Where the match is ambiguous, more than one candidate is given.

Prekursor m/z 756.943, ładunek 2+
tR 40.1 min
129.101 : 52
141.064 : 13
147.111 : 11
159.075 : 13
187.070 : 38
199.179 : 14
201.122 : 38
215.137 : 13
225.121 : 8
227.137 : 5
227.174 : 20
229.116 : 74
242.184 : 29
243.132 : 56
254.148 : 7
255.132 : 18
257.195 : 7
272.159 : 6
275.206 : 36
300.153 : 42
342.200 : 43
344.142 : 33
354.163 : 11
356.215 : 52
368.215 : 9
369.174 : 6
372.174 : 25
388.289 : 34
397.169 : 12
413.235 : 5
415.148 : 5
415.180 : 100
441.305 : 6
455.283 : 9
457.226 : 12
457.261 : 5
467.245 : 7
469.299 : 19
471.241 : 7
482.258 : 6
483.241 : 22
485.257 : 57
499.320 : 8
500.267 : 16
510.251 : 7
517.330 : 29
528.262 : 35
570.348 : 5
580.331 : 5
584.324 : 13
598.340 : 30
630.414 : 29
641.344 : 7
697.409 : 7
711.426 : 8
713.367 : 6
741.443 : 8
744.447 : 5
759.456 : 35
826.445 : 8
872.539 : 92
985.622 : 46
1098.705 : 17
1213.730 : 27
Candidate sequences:
1. ADIDLIIEIELKK (99%)
PTMs: none; Chemical formula: C69H121N15O22; Intensity explained: 85%; Backbone bonds with an ion: 11 of 12; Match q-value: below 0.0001; Protein: ATPase AAA-2 domain protein (Fjoh_2583, A5FGR7); Protein's organism: Flavobacterium johnsoniae
Peak assignments: y1-H2O (129.10); y1 (147.11); a2 (159.08); b2 (187.07); int. LI-CO (199.18); int. DI-CO (201.12); int. IE-CO (215.14); int. IE-H2O (225.12); int. LI (227.17); int. DI (229.12); int. LK (242.18); int. IE (243.13); y2-H2O (257.20); a3 (272.16); y2 (275.21); b3 (300.15); int. IDL (342.20); int. DID (344.14); int. EIE-H2O (354.16); int. IIE (356.22); int. EIE (372.17); y3 (388.29); b4-H2O (397.17); b4 (415.18); int. IDLI (455.28); int. DIDL (457.23); int. LIIE (469.30); int. IEIE (485.26); y4-H2O (499.32); a5 (500.27); b5-H2O (510.25); y4 (517.33); b5 (528.26); y5 (630.41); b6 (641.34); y6-H2O (741.44); y6 (759.46); y7 (872.54); y8 (985.62); y9 (1098.71); y10 (1213.73)

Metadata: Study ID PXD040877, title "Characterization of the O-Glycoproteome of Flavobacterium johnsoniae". Derived from Flavobacterium johnsoniae UW101. Recorded for this sample: strain: UW101; material: soluble fraction; extract: SDS-PAGE gel bands, trypsin digest. Enzyme used for proteolysis: trypsin. Analysis was carried out on Orbitrap Fusion Lumos.